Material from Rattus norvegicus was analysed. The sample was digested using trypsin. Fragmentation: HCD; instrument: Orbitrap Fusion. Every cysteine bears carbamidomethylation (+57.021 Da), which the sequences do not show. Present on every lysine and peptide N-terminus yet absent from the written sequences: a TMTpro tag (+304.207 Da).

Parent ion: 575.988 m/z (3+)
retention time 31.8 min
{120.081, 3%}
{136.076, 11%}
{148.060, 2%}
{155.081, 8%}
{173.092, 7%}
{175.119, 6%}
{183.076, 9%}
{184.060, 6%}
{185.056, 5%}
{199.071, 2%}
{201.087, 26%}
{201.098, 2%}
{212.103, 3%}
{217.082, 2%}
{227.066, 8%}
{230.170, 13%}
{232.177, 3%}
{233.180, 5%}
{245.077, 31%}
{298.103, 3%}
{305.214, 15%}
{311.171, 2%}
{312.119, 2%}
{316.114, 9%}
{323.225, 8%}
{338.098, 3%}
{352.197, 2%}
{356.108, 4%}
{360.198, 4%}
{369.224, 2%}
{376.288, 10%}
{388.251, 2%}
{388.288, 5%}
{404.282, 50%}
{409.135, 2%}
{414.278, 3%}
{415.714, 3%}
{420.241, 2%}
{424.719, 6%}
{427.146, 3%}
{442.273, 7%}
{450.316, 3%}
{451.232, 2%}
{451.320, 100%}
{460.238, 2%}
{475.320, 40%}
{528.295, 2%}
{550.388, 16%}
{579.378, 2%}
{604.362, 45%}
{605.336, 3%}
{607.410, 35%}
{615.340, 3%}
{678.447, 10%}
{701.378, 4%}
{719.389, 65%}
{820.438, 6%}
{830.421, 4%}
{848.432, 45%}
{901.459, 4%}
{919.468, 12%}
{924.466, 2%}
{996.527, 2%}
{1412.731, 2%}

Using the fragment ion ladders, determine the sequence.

Given a precursor m/z of 575.988 and a charge of 3+, the neutral mass equals 1724.942 Da.

y ions read from the C-terminal end; the starting point is water plus a proton (19.018):
y1 451.320: +432.302 = K(+304.21)
y2 550.388: +99.068 = V
y3 607.410: +57.022 = G
y4 678.447: +71.037 = A
Step from the last y ion to MH+: 1047.50 = a gap, left open

Series: b; read from: N-terminus; start: a proton (1.007):
b1 404.282: +403.275 = V with the terminal +304.21
b2 475.320: +71.038 = A
b3 604.362: +129.042 = E
b4 719.389: +115.027 = D
b5 848.432: +129.043 = E
b6 919.468: +71.036 = A

Joining the ladders at b 919.468 and y 678.447: 129.04 = E

Matched peptide: VAEDEAEAGVK. Calculated mass: 1724.944 Da.

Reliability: very strong
Assignments:
173.09  internal-AE-CO
183.08  internal-AE-H2O
201.09  internal-AE
217.08  internal-ED-CO
227.07  internal-ED-H2O
245.08  internal-ED
298.10  internal-AED-H2O
305.21  cleaved tag
316.11  internal-AED
376.29  a_1+
404.28  b_1+
451.32  y_1+
475.32  b_2+
550.39  y_2+
604.36  b_3+
607.41  y_3+
678.45  y_4+
701.38  b_4-H2O+
719.39  b_4+
820.44  a_5+
830.42  b_5-H2O+
848.43  b_5+
901.46  b_6-H2O+
919.47  b_6+